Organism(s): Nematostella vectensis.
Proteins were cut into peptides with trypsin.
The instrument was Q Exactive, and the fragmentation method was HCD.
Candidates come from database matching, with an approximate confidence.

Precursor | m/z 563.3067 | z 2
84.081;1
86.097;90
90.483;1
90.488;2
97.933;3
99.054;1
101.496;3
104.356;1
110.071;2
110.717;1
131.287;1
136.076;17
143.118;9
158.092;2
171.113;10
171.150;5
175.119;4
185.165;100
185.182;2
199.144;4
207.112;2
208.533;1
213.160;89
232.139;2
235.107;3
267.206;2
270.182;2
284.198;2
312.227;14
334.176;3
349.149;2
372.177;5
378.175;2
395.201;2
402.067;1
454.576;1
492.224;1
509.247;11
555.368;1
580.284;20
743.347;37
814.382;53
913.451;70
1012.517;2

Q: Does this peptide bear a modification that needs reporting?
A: No, there is none to report.

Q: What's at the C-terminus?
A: The residue is arginine (R).

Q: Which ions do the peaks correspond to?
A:
| m/z | ion |
|---|---|
| 86.097 | imm(L/I) |
| 136.076 | imm(Y) |
| 143.118 | internal VA-28 |
| 158.092 | y1-17 |
| 171.113 | internal VA |
| 171.150 | internal VV-28 |
| 175.119 | y1 |
| 185.165 | a2 |
| 199.144 | internal VV |
| 207.112 | internal AY-28 |
| 213.160 | b2 |
| 232.139 | y2 |
| 235.107 | internal AY |
| 270.182 | internal VVA |
| 312.227 | b3 |
| 334.176 | internal VAY |
| 349.149 | internal YAN |
| 372.177 | y6^2 |
| 378.175 | y3-17 |
| 395.201 | y3 |
| 492.224 | y4-17 |
| 509.247 | y4 |
| 580.284 | y5 |
| 743.347 | y6 |
| 814.382 | y7 |
| 913.451 | y8 |
| 1012.517 | y9 |

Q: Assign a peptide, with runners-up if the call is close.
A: IVVAYANYGR (near certain)

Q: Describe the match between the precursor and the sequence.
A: From the calculated m/z, 563.3062, an error of +0.9 ppm follows.

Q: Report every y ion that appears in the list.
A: y1, y2, y3, y4, y5, y6, y7, y8 and y9.

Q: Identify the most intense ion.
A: The signal at m/z 185.165 corresponds to a2, namely the first 2 residues (IV), charge 1+, minus CO.